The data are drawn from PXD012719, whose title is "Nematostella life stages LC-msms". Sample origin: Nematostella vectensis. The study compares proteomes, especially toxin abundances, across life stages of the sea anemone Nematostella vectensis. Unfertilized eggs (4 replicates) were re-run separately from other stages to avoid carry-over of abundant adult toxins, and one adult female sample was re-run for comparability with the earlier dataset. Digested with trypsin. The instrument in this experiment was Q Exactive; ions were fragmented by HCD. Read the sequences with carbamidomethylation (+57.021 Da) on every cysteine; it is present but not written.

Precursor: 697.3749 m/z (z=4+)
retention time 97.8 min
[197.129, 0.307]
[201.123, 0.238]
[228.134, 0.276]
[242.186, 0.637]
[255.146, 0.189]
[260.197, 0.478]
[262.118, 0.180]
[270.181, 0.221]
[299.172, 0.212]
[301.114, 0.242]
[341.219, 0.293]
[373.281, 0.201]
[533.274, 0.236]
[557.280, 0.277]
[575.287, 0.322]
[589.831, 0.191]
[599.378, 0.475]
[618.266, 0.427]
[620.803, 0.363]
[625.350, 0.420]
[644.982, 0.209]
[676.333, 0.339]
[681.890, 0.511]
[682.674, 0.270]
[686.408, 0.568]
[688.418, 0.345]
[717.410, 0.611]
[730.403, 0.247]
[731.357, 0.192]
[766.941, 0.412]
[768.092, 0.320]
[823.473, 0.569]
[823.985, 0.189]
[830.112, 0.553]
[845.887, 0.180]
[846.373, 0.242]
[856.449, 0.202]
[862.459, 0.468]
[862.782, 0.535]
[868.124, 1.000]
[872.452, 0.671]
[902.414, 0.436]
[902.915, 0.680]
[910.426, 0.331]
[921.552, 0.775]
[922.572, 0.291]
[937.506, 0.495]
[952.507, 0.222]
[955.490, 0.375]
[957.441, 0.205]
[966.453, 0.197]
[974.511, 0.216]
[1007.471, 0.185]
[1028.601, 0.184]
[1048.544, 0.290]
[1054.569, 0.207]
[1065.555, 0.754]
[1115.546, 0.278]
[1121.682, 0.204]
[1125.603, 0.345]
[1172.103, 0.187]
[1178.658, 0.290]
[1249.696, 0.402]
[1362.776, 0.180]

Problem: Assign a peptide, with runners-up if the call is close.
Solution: AINGEDGCKPVLVAIALQNHSPEILK
Match probability: 0.99
Other candidates: none

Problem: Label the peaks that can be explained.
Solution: y(2) at 260.197 | y(3) at 373.281 | y(5) at 599.378 | y(6) at 686.408 | y(7) at 823.473 | y(8) at 937.506 | y(10) at 1178.658 | y(10)++ at 589.831 | y(11) at 1249.696 | y(11)++ at 625.350 | y(12) at 1362.776 | y(12)++ at 681.890 | y(13)++ at 717.410 | y(14)++ at 766.941 | y(17)++ at 921.552 | y(21)+++ at 768.092 | y(23)+++ at 830.112 | y(24)+++ at 868.124 | b(3) at 299.172 | y(2)-H2O at 242.186 | y(9)-NH3 at 1048.544 | int PV at 197.129 | int IN at 228.134 | int NGE at 301.114

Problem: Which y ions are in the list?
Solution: y2, y3, y5, y6, y7, y8, y10, y11, y12, y13, y14, y17, y21, y23 and y24.